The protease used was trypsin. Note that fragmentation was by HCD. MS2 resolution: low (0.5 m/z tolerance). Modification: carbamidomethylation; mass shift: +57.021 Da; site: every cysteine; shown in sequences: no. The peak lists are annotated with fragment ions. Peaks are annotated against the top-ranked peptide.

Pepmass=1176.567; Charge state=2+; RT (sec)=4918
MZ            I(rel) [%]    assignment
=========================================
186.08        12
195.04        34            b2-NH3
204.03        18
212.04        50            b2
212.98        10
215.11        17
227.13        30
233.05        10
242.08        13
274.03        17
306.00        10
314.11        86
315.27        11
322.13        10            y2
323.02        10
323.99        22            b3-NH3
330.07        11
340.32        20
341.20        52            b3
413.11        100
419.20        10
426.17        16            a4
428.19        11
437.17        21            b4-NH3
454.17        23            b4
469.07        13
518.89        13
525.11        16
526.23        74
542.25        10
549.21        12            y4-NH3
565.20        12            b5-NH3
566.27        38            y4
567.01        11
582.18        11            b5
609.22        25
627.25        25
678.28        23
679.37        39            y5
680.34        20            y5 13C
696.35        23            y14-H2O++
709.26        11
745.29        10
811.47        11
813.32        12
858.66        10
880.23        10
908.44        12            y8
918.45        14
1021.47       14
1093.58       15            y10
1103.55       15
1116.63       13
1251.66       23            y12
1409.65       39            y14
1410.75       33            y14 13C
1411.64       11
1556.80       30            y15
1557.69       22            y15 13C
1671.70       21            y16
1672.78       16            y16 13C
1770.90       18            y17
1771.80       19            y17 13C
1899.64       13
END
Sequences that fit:
  NPELQVDFGTGTGQGGDIPFRF - 99%
PTMs: none | Chemical formula: C105H154N28O34 | Theoretical neutral mass: 2351.1182 Da | Matched intensity: 46% | Cleavages seen: 13 of 21 | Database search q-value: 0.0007 | Cleavage: one end was not made by the enzyme | Order taken from the database: N1-P2, G9-T10, G11-T12, G13-Q14, G15-D17, P19-F20, R21-F22